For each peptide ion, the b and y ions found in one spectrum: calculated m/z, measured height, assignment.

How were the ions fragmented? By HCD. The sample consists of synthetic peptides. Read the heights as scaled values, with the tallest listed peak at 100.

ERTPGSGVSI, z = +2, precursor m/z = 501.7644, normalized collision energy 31
[132.102]=40 y1
[219.134]=100 y2
[286.151]=4 b2
[343.167]=8 b7++
[387.199]=5 b3
[392.701]=4 b8++
[436.217]=10 b9++
[541.273]=5 b5
[616.330]=2 y7
[628.305]=10 b6
[685.326]=77 b7
[784.395]=93 b8
[871.427]=31 b9

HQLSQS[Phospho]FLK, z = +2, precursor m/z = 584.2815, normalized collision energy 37
[147.113]=81 y1
[260.197]=36 y2
[266.125]=100 b2
[379.209]=27 b3
[407.265]=22 y3
[466.241]=16 b4
[594.299]=15 b5
[789.354]=2 y6
[902.438]=4 y7

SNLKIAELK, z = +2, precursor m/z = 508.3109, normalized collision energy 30
[147.113]=36 y1
[260.197]=56 y2
[351.231]=7 y6++
[389.239]=18 y3
[443.261]=57 b4
[460.277]=44 y4
[464.795]=23 y8++
[573.361]=100 y5
[627.382]=6 b6
[701.456]=8 y6
[756.425]=18 b7
[869.509]=4 b8

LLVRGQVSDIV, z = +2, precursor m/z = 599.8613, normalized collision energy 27
[118.086]=7 y1
[227.175]=14 b2
[231.170]=16 y2
[334.216]=2 b6++
[383.750]=9 b7++
[427.266]=3 b8++
[433.229]=1 y4
[482.345]=4 b4
[484.780]=66 b9++
[541.322]=4 b10++
[667.425]=8 b6
[766.493]=14 b7
[853.525]=8 b8
[873.479]=1 y8
[968.552]=100 b9
[972.547]=5 y9
[1081.636]=11 b10

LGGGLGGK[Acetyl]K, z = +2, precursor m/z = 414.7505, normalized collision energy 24
[147.113]=3 y1
[171.113]=30 b2
[228.134]=8 b3
[272.676]=3 y5++
[285.156]=16 b4
[317.218]=2 y2
[329.698]=4 y7++
[358.208]=3 y8++
[374.240]=6 y3
[398.240]=5 b5
[431.261]=48 y4
[512.283]=1 b7
[544.345]=9 y5
[601.367]=10 y6
[658.388]=51 y7
[715.410]=100 y8

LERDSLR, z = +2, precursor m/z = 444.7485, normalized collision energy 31
[175.119]=100 y1
[243.134]=29 b2
[288.203]=6 y2
[323.685]=57 y5++
[375.235]=54 y3
[388.206]=17 y6++
[399.235]=17 b3
[490.262]=27 y4
[514.262]=49 b4
[601.294]=32 b5
[646.363]=6 y5
[714.378]=42 b6

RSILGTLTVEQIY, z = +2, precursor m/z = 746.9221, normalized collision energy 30
[182.081]=18 y1
[295.165]=25 y2
[357.224]=6 b3
[421.758]=25 b8++
[423.224]=3 y3
[470.309]=9 b4
[471.293]=5 b9++
[527.330]=8 b5
[535.814]=18 b10++
[599.843]=5 b11++
[628.378]=15 b6
[656.385]=8 b12++
[741.462]=34 b7
[842.509]=50 b8
[941.578]=60 b9
[1070.620]=53 b10
[1198.679]=100 b11
[1311.763]=5 b12

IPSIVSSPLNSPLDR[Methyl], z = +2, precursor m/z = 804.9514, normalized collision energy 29
[189.135]=10 y1
[211.144]=9 b2
[298.176]=33 b3
[304.162]=1 y2
[411.260]=21 b4
[463.259]=4 y8++
[506.775]=2 y9++
[510.329]=24 b5
[514.298]=8 y4
[550.291]=1 y10++
[597.361]=7 b6
[599.825]=2 y11++
[601.330]=8 y5
[684.393]=6 b7
[715.373]=7 y6
[748.409]=47 y14++
[828.457]=4 y7
[894.529]=1 b9
[925.510]=84 y8
[1008.572]=1 b10
[1012.542]=38 y9
[1095.604]=1 b11
[1099.574]=100 y10
[1198.643]=56 y11
[1311.727]=8 y12
[1398.759]=21 y13
[1420.768]=1 b14
[1495.812]=3 y14

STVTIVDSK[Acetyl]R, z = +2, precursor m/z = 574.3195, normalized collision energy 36
[175.119]=14 y1
[189.087]=24 b2
[288.155]=4 b3
[345.224]=2 y2
[389.203]=10 b4
[432.257]=55 y3
[547.283]=40 y4
[646.352]=100 y5
[759.436]=52 y6
[860.484]=84 y7
[959.552]=19 y8

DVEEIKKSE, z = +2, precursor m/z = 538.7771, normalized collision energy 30
[148.060]=33 y1
[215.103]=88 b2
[235.092]=29 y2
[302.687]=3 y5++
[344.145]=29 b3
[363.187]=35 y3
[367.208]=9 y6++
[431.729]=100 y7++
[473.188]=36 b4
[481.264]=55 y8++
[491.282]=43 y4
[586.272]=7 b5
[604.366]=42 y5
[733.409]=50 y6
[842.462]=15 b7
[862.452]=100 y7

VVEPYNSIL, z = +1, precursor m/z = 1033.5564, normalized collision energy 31
[199.144]=43 b2
[245.186]=9 y2
[328.187]=19 b3
[425.239]=14 b4
[588.303]=8 b5
[702.346]=11 b6
[706.377]=100 y6
[789.378]=20 b7
[835.420]=8 y7